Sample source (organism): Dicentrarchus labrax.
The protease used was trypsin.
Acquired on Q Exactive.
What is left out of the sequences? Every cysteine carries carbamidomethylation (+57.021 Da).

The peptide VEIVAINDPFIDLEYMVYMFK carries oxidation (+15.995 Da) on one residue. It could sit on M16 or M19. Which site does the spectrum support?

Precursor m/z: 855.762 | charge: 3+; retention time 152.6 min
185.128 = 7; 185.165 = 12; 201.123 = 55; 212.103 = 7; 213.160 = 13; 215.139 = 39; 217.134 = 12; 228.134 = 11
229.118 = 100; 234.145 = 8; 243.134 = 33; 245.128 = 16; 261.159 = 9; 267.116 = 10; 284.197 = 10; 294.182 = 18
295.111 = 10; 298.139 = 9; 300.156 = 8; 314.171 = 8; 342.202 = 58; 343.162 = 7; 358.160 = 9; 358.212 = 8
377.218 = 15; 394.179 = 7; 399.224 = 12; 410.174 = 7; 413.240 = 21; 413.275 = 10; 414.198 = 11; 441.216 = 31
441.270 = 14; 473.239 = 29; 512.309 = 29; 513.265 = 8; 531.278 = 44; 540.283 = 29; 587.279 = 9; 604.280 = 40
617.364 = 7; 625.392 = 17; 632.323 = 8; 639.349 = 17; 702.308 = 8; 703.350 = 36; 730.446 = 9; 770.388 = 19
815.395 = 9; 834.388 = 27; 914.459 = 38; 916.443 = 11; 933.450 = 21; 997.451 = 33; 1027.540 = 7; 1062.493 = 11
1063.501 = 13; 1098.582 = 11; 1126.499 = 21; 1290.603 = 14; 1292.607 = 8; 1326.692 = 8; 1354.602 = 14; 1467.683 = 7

The modification is placed on M19, which gives VEIVAINDPFIDLEYMVYM[Oxidation]FK. The assignment to M19 agrees with y3 at 441.216, y4 at 604.280 and y5 at 703.350, while the assignment to M16 does not.

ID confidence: 0.99
Fragment ions: 185.13 [internal AI]; 185.17 [internal IV-CO]; 201.12 [a2]; 213.16 [internal IV]; 215.14 [internal EI-CO]; 217.13 [internal PF-CO]; 228.13 [internal IN]; 229.12 [b2]; 243.13 [internal EI]; 245.13 [internal PF]; 261.16 [internal FI]; 267.12 [internal YM-CO]; 284.20 [internal IVA]; 294.18 [y2]; 295.11 [internal YM]; 342.20 [b3]; 343.16 [internal IND]; 358.16 [internal DLE]; 358.21 [internal PFI]; 377.22 [y3-CH4SO]; 394.18 [internal YMV]; 410.17 [internal VYM[Oxidation]]; 413.24 [internal EIVA]; 413.28 [a4]; 414.20 [internal AIND]; 441.22 [y3]; 441.27 [b4]; 473.24 [internal DPFI]; 512.31 [b5]; 540.28 [y4-CH4SO]; 604.28 [y4]; 625.39 [b6]; 639.35 [y5-CH4SO]; 703.35 [y5]; 770.39 [y6-CH4SO]; 834.39 [y6]; 933.45 [y7-CH4SO]; 997.45 [y7]; 1062.49 [y8-CH4SO]; 1063.50 [y8-CH4SO+i]; 1098.58 [b10]; 1126.50 [y8]; 1290.60 [y10-CH4SO]; 1326.69 [b12]; 1354.60 [y10]; 1467.68 [y11]